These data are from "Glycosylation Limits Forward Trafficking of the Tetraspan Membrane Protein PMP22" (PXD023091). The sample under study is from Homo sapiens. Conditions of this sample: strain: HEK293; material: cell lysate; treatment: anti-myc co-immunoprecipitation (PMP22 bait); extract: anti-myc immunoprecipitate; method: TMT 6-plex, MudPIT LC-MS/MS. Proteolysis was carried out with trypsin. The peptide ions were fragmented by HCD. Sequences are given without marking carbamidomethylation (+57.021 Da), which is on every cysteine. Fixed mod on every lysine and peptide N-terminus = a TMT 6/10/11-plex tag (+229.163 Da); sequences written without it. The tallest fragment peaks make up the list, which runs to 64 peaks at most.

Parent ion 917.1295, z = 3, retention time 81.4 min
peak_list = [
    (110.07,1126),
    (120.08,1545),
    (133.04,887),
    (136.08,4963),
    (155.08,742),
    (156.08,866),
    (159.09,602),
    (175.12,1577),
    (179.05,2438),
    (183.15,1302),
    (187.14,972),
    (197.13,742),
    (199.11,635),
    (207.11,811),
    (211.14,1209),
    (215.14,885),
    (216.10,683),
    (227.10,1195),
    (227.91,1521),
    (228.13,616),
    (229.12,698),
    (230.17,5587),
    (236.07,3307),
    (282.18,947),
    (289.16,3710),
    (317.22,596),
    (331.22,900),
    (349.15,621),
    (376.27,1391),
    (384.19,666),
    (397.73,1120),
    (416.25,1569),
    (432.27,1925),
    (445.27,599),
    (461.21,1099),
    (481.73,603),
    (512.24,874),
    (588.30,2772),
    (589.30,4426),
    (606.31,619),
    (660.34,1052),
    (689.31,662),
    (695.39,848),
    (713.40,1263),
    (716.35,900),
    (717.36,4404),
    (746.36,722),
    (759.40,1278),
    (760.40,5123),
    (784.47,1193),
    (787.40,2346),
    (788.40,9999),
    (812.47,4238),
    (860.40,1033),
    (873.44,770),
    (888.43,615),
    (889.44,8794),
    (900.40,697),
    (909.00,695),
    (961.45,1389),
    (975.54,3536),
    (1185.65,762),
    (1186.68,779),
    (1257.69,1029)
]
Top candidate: TTPPSVYPLAPGSAAQTNSMVTLGC [very likely]
Modifications: only the fixed ones; Calculated mass: 2748.3665 Da; Precursor error: +0.0 ppm; Intensity explained: 30%; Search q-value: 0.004; Termini: one end was not made by the enzyme; Residues the ladder does not order: P3-S5, P8-T22
Assigned peaks: C(cam) immonium 133.04, Y immonium 136.08, y1 179.05, internal-GSA 216.10, cleaved tag 230.17, y2 236.07, internal-PLA 282.18, b1 331.22, y3 349.15, internal-PGSAA 384.19, b2 432.27, internal-PGSAAQ 512.24, b5-H2O 695.39, b5 713.40, b6 812.47, b7 975.54